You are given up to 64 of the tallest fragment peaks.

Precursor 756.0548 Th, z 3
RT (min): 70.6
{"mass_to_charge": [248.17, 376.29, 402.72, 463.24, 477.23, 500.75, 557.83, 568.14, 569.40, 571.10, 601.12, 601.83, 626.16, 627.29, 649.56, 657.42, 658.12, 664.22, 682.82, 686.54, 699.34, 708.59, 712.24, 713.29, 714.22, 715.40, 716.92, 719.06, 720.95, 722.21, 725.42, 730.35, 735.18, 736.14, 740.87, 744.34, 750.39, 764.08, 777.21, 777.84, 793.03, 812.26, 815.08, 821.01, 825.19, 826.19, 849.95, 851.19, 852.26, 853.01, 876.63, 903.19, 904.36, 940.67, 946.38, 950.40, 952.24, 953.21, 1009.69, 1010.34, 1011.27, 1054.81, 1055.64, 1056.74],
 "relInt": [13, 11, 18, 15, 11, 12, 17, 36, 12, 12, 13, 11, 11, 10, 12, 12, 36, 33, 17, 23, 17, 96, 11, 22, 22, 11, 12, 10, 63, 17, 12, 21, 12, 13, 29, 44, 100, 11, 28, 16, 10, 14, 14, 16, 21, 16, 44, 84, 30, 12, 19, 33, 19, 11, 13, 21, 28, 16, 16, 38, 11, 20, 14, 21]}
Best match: [TMT6plex]-REC[Carbamidomethyl]EVPNSLTPADVFFR - confident
Mods: a TMT 6/10/11-plex tag on the N-terminus and carbamidomethylation on C3; Elemental formula: C97[13C]4H157N26[15N]O30S; Calculated monoisotopic mass: 2265.1415 Da; Precursor error: +0.5 ppm; Cleavages seen: 9 of 16; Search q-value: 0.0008; Protein's organism: Mus musculus; Measured neutral mass: 2265.143 Da; Residues whose order the peaks leave open: E2-E4, P11-D13, V14-R17
Marked peaks: 402.72 b4++; 500.75 b6++; 557.83 b7++; 568.14 y4; 601.12 b8++; 658.12 b9++ or b3-NH3; 699.34 b10-H2O++; 708.59 b10++; 736.14 y6-H2O; 849.95 b13++; 851.19 y7; 852.26 y7 iso1; 903.19 b5; 904.36 b5 iso1; 940.67 y16++; 952.24 y8; 953.21 y8 iso1

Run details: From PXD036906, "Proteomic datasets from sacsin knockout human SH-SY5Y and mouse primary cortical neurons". The biological material was derived from Mus musculus. Proteins were proteolysed with trypsin. How were the ions fragmented? By CID. MS2 resolution: low (0.5 m/z tolerance).